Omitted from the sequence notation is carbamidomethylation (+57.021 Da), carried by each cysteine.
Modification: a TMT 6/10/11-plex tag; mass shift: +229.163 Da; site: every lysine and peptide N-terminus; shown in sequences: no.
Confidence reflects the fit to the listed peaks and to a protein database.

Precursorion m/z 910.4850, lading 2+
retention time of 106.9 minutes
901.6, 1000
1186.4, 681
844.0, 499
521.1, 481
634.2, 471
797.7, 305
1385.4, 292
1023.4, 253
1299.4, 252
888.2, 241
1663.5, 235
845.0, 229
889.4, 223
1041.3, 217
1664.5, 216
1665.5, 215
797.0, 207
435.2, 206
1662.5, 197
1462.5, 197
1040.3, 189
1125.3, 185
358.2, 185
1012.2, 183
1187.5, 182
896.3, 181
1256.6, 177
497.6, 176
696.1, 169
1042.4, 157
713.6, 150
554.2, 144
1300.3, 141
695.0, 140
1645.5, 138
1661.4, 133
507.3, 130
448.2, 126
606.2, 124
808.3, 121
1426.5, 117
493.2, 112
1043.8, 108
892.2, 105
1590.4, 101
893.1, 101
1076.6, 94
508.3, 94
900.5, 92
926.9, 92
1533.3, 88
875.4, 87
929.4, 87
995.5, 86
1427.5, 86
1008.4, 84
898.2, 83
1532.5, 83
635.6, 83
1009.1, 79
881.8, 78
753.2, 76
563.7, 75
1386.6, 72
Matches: {"GAYIYNTLMEFIR": 0.99}
Mods: only the fixed ones
Elemental formula: C82[13C]4H131N18[15N]O22S
Precursor mass error: +0.7 ppm
Bond coverage: 10 of 12
Protein match: Threonine--tRNA ligase 1, cytoplasmic (Tars1, Q9D0R2)
Protein's organism: Mus musculus
Order not shown by the fragments: G1-A2, N6-T7
What each peak is: 901.6 parent-H2O^2 | 1186.4 y9 | 521.1 b3 | 634.2 b4 | 1385.4 b10 | 1023.4 y8 | 1299.4 y10 | 797.0 b5 | 435.2 y3 | 1462.5 y11 | 1125.3 b8 | 358.2 b2 | 1012.2 b7 | 1187.5 y9 13C | 1256.6 b9 | 1300.3 y10 13C | 695.0 y5 | 1645.5 b12 | 606.2 a4 | 808.3 y6 | 493.2 a3 | 892.2 y7-NH3 | 1532.5 b11 | 1386.6 b10 13C

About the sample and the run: The material is from Mus musculus. Digested with trypsin. Fragmented by CID. Fragment masses are of low resolution, good to about 0.5 m/z.